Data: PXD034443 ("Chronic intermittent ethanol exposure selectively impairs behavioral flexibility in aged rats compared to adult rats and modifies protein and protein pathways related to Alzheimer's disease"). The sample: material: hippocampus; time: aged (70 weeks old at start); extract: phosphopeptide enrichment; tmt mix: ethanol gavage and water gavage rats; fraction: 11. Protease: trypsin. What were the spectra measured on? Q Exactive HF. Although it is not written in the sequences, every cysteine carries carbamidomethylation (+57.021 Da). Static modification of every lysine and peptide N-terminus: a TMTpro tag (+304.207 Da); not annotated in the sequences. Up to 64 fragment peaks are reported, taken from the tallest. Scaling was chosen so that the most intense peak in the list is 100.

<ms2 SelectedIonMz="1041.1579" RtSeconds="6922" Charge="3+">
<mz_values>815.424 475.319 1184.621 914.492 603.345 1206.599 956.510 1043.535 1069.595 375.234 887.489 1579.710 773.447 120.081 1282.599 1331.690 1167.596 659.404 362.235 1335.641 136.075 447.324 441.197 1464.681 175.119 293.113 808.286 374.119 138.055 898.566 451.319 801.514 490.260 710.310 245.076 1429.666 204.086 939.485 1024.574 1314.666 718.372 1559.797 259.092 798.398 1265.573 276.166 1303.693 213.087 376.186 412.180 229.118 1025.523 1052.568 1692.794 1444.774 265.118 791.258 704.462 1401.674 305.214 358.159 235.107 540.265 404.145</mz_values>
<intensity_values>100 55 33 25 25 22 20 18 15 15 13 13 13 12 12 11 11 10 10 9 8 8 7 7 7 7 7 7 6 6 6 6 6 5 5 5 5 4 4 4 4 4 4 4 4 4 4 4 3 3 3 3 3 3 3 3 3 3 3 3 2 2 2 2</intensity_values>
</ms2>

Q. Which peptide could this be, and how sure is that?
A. GLPSNNS(ph)LDFLDEEYEVPDLDVTR (secure)

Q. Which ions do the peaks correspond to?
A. 120.081 immonium F; 136.075 immonium Y; 175.119 y1; 213.087 internal PD; 229.118 internal LD; 245.076 internal DE; 259.092 internal EE; 265.118 internal EY-CO; 276.166 y2; 293.113 internal EY; 305.214 intact tag; 358.159 internal LDE; 362.235 b1; 374.119 internal DEE; 375.234 y3; 376.186 internal LDF; 441.197 internal EVPD; 447.324 a2; 475.319 b2; 490.260 y4; 540.265 internal PDLDV; 603.345 y5; 659.404 b4; 718.372 y6; 773.447 b5; 798.398 y7-NH3; 815.424 y7; 887.489 b6; 914.492 y8; 956.510 b7-H3PO4; 1025.523 y9-H2O; 1043.535 y9; 1069.595 b8-H3PO4; 1184.621 b9-H3PO4; 1206.599 y10; 1265.573 b9-NH3; 1282.599 b9; 1331.690 b10-H3PO4; 1335.641 y11; 1401.674 a10; 1429.666 b10; 1444.774 b11-H3PO4; 1464.681 y12; 1559.797 b12-H3PO4; 1579.710 y13; 1692.794 y14

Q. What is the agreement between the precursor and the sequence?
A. A theoretical m/z of 1041.1573 puts the error at +0.6 ppm.

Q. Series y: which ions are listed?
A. y1, y2, y3, y4, y5, y6, y7, y8, y9, y10, y11, y12, y13 and y14.

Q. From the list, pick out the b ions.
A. b1, b2, b4, b5, b6, b9 and b10.

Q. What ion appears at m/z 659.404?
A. m/z 659.404: b4, the first 4 residues (GLPS), charge 1+.